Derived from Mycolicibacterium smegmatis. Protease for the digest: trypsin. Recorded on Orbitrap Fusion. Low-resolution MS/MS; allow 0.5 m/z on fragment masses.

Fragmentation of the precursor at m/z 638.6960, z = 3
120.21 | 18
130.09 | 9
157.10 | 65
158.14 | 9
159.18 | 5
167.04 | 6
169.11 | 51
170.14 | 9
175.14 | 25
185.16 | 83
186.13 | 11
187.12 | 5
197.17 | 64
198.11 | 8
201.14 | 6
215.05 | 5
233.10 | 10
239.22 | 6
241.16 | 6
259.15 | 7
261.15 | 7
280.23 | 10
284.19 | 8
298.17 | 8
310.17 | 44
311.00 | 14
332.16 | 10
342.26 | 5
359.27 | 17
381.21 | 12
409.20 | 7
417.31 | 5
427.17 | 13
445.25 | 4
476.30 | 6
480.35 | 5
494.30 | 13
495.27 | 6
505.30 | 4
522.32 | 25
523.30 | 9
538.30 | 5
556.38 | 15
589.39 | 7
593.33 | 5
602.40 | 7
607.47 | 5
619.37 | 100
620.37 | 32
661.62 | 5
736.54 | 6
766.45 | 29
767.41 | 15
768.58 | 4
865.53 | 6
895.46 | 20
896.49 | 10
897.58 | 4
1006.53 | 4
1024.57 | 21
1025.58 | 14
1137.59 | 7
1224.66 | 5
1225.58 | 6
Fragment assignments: 175.14 [y1 +R] | 359.27 [y3 +AI] | 522.32 [y4 +Y] | 619.37 [y5 +P] | 310.17 [y5(2+)] | 766.45 [y6 +F] | 895.46 [y7 +E] | 1024.57 [y8 +E] | 1137.59 [y9 +I] | 1224.66 [y10 +S] | 661.62 [y11(2+) +P] | 865.53 [y15(2+)] | 185.16 [b2 +AL] | 284.19 [b3 +V] | 381.21 [b4 +P] | 480.35 [b5 +V] | 593.33 [b6 +L] | 342.26 [y3-NH3] | 505.30 [y4-NH3] | 602.40 [y5-NH3] | 1006.53 [y8-H2O] | 167.04 [b2-H2O] | 157.10 [y1-H2O or a2] | 120.21 [imm. F] | 523.30 [y4 iso1] | 620.37 [y5 iso1] | 896.49 [y7 iso1] | 1025.58 [y8 iso1]
Peptide: ALVPVLPSIEEFPYAIR - 99%
Modifications: none
Precursor mass error: -0.0 ppm
Share of listed intensity explained: 61%
Cleavages seen: 14 of 16
Protein match: Polyribonucleotide nucleotidyltransferase (pnp, A0QVQ5)
Measured neutral mass: 1913.066 Da